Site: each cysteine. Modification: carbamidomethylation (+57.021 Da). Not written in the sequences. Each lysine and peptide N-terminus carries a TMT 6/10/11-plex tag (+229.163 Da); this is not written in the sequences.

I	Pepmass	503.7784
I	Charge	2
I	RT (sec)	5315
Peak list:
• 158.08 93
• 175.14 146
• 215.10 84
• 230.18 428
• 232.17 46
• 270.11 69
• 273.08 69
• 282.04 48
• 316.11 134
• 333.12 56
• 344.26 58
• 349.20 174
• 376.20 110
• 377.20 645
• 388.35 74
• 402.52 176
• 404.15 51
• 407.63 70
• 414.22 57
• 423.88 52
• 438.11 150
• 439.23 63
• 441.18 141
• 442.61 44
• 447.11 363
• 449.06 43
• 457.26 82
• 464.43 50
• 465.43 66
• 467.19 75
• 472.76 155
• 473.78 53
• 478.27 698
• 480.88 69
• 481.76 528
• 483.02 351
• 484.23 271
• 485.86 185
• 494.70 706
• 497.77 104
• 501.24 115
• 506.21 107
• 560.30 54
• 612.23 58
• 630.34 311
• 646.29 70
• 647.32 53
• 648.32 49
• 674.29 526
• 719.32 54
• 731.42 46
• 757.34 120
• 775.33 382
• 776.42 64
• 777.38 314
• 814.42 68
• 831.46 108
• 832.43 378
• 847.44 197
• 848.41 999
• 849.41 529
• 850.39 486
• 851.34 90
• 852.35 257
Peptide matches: {"FEPATGR": 0.99}
Elemental formula: C42[13C]4H72N11[15N]O13
Mass error: -2.4 ppm
Matched intensity: 40%
Cleavages seen: 6 of 6
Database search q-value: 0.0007
Protein match: 4-trimethylaminobutyraldehyde dehydrogenase (Aldh9a1, Q9JLJ3)
Protein positions: 32-38
Neutral mass: 1005.542 Da
Specificity: one end was not made by the enzyme
Marked peaks: 175.14: y1; 232.17: y2; 333.12: y3; 404.15: y4; 501.24: y5; 630.34: y6; 377.20: b1; 506.21: b2; 674.29: b4; 775.33: b5; 832.43: b6; 158.08: y1-17; 215.10: y2-17; 612.23: y6-18; 757.34: b5-18; 814.42: b6-18; 349.20: a1; 478.27: a2; 316.11: y3-17 or y6^2; 494.70: precursor-18^2; 776.42: b5 isotope

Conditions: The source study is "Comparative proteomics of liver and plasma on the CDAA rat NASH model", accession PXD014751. Sample species: Rattus norvegicus. Conditions of this sample: strain: Han Wistar (RjHan:WI); time: 12 weeks on diet; diet: CDAA and CSAA animals mixed in one TMT plex. Proteins were digested with trypsin. Fragmentation by CID; spectra measured on Orbitrap Fusion Lumos. Low-resolution MS/MS; allow 0.5 m/z on fragment masses.